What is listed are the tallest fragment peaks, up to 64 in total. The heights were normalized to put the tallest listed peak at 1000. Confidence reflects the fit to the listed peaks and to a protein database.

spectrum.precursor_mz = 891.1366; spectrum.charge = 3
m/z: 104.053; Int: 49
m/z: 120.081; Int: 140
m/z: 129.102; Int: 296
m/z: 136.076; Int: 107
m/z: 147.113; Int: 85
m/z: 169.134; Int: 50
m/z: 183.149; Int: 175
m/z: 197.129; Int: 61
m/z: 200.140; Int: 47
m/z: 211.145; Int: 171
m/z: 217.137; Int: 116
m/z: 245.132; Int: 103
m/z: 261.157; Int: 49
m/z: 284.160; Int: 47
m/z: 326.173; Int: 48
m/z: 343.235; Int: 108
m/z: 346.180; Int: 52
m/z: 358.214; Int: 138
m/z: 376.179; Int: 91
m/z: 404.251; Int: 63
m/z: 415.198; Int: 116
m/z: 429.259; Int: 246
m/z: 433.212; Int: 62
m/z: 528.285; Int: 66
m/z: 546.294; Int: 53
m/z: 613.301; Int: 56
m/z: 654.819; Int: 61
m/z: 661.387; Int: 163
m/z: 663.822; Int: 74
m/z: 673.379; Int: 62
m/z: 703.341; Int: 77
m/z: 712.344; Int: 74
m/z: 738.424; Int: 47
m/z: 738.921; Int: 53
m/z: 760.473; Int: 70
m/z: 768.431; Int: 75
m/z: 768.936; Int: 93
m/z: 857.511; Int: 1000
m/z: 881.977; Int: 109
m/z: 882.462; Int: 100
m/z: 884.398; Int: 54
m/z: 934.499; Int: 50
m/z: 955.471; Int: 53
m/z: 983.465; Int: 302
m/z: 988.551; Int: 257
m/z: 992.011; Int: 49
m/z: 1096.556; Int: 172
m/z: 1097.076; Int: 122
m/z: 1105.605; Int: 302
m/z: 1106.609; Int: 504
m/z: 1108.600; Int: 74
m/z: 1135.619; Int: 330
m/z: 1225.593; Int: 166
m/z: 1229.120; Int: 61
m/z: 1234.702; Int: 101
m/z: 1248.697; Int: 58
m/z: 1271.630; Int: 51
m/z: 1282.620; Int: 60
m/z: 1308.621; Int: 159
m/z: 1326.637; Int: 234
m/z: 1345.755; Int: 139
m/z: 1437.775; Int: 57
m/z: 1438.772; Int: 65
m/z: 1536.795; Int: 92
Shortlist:
  AATMVTDHGVIETPIFMPVGTVASVK: high, 90%
Modified residues: none; Molecular formula: C119H195N29O36S2; Calculated mass: 2670.3761 Da; Intensity explained: 61%; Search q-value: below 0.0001; Observed mass: 2670.388 Da
Fragment annotation:
immonium M 104.053
immonium F 120.081
y1-H2O 129.102
y1 147.113
int. PV-CO 169.134
int. PI-CO 183.149
int. PV 197.129
int. PI 211.145
int. PIF 358.214
y4 404.251
y9++ 429.259
b12++ 613.301
b13-H2O++ 654.819
y7 661.387
b13++ 663.822
y13++ 673.379
b14-H2O++ 703.341
b14++ 712.344
y9 857.511
b9 884.398
a10 955.471
b10 983.465
y10 988.551
b11 1096.556
y11 1135.619
b12 1225.593
y12 1248.697
b13-H2O 1308.621
b13 1326.637
y13 1345.755
Probable second peptide in the scan: MITSLKPLFGSFNPVK, 2+, precursor 890.00. Ions: b2 245.132, y3 343.235, b3 346.180, b4 433.212, b5 546.294, y10 1105.605

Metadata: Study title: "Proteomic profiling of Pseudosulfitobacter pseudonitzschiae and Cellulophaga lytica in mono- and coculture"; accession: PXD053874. The study's record names Cellulophaga lytica and Pseudosulfitobacter pseudonitzschiae. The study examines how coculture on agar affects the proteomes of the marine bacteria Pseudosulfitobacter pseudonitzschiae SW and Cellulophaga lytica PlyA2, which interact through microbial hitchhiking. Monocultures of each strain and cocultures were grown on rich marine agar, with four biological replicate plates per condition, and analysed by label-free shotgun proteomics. The sample: material: cells from agar colonies; medium: RMAR agar (1.2% agar). Digest: trypsin. MS2 spectra: HCD, acquired on Orbitrap Exploris 480.